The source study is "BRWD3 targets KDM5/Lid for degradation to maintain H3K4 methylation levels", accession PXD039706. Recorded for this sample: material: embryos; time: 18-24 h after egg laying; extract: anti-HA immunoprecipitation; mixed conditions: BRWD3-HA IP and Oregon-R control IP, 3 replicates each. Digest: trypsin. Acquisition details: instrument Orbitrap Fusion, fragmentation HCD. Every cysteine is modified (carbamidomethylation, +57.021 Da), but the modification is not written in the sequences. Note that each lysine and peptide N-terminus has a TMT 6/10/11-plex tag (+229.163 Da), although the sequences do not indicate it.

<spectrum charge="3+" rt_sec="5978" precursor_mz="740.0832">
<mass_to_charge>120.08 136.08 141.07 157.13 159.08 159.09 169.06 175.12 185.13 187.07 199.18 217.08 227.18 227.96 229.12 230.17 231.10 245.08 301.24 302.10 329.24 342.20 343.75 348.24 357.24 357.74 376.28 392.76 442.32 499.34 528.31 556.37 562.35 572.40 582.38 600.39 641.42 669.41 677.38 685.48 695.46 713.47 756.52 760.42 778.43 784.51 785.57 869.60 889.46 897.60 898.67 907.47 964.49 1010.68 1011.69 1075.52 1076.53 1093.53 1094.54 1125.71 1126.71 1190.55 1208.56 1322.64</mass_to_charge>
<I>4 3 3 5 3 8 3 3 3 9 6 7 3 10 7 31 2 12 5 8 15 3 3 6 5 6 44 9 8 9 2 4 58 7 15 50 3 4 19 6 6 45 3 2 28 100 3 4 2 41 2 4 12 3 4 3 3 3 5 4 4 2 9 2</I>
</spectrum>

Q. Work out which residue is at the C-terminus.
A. Lysine, i.e. K.

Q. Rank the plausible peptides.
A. VLGTIALIDEGETDWK [0.99]

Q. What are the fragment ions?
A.
* 376.28 = y(1)
* 562.35 = y(2)
* 677.38 = y(3)
* 778.43 = y(4)
* 907.47 = y(5)
* 964.49 = y(6)
* 1093.53 = y(7)
* 1208.56 = y(8)
* 329.24 = b(1)
* 442.32 = b(2)
* 499.34 = b(3)
* 600.39 = b(4)
* 713.47 = b(5)
* 784.51 = b(6)
* 897.60 = b(7)
* 1010.68 = b(8)
* 1125.71 = b(9)
* 760.42 = y(4)-H2O
* 889.46 = y(5)-H2O
* 1075.52 = y(7)-H2O
* 1190.55 = y(8)-H2O
* 582.38 = b(4)-H2O
* 695.46 = b(5)-H2O
* 301.24 = a(1)
* 572.40 = a(4)
* 685.48 = a(5)
* 756.52 = a(6)
* 869.60 = a(7)
* 141.07 = internal GT-H2O
* 157.13 = internal IA-CO
* 159.08 = internal GT
* 169.06 = internal EG-H2O
* 185.13 = internal IA
* 187.07 = internal EG
* 199.18 = internal LI-CO
* 217.08 = internal TD
* 227.18 = internal LI
* 229.12 = internal ID
* 231.10 = internal ET
* 245.08 = internal DE
* 302.10 = internal DEG
* 342.20 = internal LID
* 159.09 = Imm-W
* 230.17 = whole tag
* 1011.69 = b(8) 13C
* 1076.53 = y(7)-H2O 13C
* 1126.71 = b(9) 13C

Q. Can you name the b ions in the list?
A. b1, b2, b3, b4, b5, b6, b7, b8 and b9.

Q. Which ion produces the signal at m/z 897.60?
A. Peak at m/z 897.60, assigned b(7): the first 7 residues (VLGTIAL), charge 1+.

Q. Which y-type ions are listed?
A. y1, y2, y3, y4, y5, y6, y7 and y8.

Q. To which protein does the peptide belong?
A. Inorganic pyrophosphatase (Nurf-38, O77460), residues 190 to 205; it is shared, with other genes numbering 2.